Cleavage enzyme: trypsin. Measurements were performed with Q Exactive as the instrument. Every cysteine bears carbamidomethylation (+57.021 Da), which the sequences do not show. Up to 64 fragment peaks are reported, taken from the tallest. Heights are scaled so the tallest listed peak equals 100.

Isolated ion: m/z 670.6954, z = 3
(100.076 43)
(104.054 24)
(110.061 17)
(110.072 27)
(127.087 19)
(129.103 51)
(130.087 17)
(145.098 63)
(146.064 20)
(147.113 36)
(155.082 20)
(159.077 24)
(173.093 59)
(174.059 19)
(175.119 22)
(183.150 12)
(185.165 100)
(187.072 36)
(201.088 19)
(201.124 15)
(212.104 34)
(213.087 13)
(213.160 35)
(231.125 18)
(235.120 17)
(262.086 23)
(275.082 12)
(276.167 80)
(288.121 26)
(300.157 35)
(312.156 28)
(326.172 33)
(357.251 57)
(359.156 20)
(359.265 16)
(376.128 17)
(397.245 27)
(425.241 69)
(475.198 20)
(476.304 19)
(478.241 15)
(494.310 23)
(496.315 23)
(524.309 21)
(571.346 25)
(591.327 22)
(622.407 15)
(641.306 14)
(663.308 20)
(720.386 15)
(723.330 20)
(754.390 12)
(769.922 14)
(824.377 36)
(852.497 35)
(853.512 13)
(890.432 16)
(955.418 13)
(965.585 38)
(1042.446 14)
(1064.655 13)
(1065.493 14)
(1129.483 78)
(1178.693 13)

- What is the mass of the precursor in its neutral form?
  With 1.00728 as the proton mass, (m/z − 1.00728) × 3 = 2009.064 Da.

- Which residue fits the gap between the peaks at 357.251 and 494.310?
  Spacing 137.059 -> histidine (H), residue mass 137.059.

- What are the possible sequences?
  ATGEIVTCNVITEKHPLK
Confidence in the match: 99%

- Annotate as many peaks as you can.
  110.07 [Imm-H], 129.10 [y1-H2O], 130.09 [y1-NH3], 145.10 [a2], 147.11 [y1], 155.08 [b2-H2O], 173.09 [b2], 212.10 [b3-H2O], 288.12 [internal TGE], 300.16 [internal GEI], 357.25 [y3], 359.16 [b4], 376.13 [internal TCN], 475.20 [internal VTCN], 494.31 [y4], 524.31 [y9-NH3^2], 622.41 [y5], 720.39 [y12^2], 769.92 [y13^2], 852.50 [y7], 965.59 [y8], 1064.66 [y9], 1178.69 [y10]